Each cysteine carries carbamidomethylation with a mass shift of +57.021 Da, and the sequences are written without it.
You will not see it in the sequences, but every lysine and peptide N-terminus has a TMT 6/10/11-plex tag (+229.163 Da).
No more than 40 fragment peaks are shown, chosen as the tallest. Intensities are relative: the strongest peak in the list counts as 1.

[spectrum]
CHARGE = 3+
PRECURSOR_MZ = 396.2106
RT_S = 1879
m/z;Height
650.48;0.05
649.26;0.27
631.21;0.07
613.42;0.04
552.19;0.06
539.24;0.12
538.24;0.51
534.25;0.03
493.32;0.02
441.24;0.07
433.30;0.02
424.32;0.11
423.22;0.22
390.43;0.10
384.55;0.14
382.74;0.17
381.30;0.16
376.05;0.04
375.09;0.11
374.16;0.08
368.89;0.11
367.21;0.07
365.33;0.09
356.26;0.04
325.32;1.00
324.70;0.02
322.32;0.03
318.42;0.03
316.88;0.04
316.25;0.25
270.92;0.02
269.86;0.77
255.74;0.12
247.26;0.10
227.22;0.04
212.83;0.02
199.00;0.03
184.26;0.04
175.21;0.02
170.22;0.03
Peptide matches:
1) HGNPETFR [99%]
Mods: only the fixed ones
Molecular formula: C49[13C]4H80N15[15N]O15
Monoisotopic mass: 1185.6094 Da
Intensity explained: 66%
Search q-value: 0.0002
Protein: Pre-mRNA-splicing factor SYF1 (PAPYR_5977, A0ABQ8ULS6)
Position in protein: 687-694
Observed mass: 1185.610 Da
Stretches of unproven order: G2-N3, T6-R8
Peak annotations: y5²⁺ 325.32, b3²⁺ 269.86, b3 538.24, y5 649.26, y5-H2O²⁺ 316.25, y3 423.22, b3 isotope 539.24, precursor-H2O³⁺ 390.43, b1 367.21, y4 552.19, b1²⁺ 184.26, y4-H2O 534.25

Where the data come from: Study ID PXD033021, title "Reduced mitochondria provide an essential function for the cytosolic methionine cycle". The specimen is from Paratrimastix pyriformis. Sample details: material: cells; tmt channels: differential centrifugation subcellular fractions (LOPIT). Proteins were subjected to digestion with trypsin. Instrument and fragmentation method: Orbitrap Fusion, CID. The fragment scans are low resolution (about ±0.5 m/z).